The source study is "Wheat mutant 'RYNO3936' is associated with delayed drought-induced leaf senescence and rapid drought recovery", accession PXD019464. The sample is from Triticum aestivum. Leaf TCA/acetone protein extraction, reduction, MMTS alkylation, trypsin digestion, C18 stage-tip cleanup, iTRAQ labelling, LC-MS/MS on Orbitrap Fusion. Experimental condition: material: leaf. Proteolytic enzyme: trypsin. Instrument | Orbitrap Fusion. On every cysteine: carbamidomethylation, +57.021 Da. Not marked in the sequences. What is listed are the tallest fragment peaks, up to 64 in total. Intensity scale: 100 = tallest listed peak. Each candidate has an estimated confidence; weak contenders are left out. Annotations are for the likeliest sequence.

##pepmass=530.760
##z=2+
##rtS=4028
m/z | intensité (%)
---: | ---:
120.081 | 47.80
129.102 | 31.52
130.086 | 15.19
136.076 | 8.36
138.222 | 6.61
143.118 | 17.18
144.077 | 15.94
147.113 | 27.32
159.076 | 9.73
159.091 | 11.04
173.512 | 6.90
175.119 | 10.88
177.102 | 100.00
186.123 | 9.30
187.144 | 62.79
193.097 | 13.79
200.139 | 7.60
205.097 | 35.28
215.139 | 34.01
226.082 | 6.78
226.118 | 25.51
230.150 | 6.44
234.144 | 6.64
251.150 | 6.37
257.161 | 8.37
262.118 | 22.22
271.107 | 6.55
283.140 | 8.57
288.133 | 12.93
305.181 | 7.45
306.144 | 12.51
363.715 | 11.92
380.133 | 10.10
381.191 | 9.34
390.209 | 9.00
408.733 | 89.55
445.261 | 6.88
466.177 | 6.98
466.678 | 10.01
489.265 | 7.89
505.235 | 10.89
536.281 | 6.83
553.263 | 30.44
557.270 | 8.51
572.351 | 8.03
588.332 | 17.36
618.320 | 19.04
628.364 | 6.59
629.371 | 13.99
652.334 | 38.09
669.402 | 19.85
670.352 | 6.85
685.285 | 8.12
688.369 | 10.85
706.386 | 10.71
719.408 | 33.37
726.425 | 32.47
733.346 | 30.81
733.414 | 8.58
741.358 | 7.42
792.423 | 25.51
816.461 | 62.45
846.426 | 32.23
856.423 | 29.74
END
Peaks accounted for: 147.113 = y1 +K | 234.144 = y2 +S | 305.181 = y3 +A | 553.263 = y5 +TM(ox) | 652.334 = y6 +V | 856.423 = y8 +GF | 205.097 = b2 +GF | 262.118 = b3 +G | 129.102 = y1-H2O | 130.086 = y1-NH3 | 489.265 = y5-CH4SO | 588.332 = y6-CH4SO | 792.423 = y8-CH4SO | 177.102 = a2 | 120.081 = immonium F
Potential peptides:
- GFGFVTM(ox)ASK, high, 99%
Share of listed intensity explained: 36%; Backbone bonds with an ion: 7 of 9; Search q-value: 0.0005; Neutral mass: 1059.505 Da; Order not shown by the fragments: G1-F2, T6-M7